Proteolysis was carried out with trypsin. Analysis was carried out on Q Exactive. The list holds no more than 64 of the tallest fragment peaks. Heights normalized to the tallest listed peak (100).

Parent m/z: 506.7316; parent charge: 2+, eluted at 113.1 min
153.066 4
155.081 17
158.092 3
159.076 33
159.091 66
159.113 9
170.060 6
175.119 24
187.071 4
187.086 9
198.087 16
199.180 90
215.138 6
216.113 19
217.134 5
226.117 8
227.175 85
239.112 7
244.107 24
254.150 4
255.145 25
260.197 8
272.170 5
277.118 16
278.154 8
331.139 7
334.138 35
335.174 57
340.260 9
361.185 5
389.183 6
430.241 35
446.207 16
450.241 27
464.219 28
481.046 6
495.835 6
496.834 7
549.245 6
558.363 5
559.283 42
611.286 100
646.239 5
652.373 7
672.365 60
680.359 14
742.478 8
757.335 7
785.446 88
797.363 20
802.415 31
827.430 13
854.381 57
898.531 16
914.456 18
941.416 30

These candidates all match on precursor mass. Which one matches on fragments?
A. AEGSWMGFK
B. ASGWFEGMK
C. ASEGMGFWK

ASGWFEGMK (B). Looking at matched b and y ions, we get 1 for A, 9 for B and 3 for C.

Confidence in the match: 99%
Fragment assignments:
- y5, 611.286
- imm(W), 159.091
- y3, 335.174
- y7, 854.381
- internal FEG, 334.138
- b2, 159.076
- y8, 941.416
- y4, 464.219
- y6, 797.363
- b3-H2O, 198.087
- y4-H2O, 446.207
- y2, 278.154
- internal SGW, 331.139
- b5, 549.245
Probable second peptide in the scan: ILLLEGTPR, 2+, precursor 506.31. Ions: y1 175.119, b2 227.175, y2 272.170, b3 340.260, y4 430.241, y5 559.283, y6 672.365, y7 785.446, y8 898.531